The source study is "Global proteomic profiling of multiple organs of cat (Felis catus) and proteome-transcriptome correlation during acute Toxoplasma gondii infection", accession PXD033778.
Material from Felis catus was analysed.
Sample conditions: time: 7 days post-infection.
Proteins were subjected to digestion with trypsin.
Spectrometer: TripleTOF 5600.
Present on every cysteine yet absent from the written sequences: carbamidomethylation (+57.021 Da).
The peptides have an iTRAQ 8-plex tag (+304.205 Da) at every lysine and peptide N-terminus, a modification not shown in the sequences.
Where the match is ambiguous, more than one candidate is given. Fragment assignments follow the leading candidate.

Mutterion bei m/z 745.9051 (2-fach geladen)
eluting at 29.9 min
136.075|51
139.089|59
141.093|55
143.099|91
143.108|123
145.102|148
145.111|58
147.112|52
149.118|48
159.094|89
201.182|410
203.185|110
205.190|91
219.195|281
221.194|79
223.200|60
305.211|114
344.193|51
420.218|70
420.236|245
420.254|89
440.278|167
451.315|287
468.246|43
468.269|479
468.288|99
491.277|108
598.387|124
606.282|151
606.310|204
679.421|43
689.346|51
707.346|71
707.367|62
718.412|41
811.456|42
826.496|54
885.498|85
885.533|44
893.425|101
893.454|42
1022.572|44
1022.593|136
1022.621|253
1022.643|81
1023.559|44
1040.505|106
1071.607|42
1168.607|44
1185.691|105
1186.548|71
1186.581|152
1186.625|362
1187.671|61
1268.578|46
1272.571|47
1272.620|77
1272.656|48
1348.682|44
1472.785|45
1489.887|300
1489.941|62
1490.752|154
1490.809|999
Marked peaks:
  1490.809 precursor
  451.315 y1
  420.236 b1
  606.310 b3
  598.387 y2
  305.211 intact tag
  491.277 b2
  1040.505 b6
  893.425 b5
  159.094 imm(W)
  885.498 y4
  707.346 b4
  689.346 b4-H2O
Candidates:
#1 DADTWFK, very high, 99%
Mods: only the fixed ones; Molecular formula: C55[13C]14H103N15[15N]2O19; Monoisotopic mass: 1489.8027 Da; Error: -4.7 ppm; Intensity explained: 32%; Bond coverage: 6 of 6; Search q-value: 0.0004; Observed mass: 1489.796 Da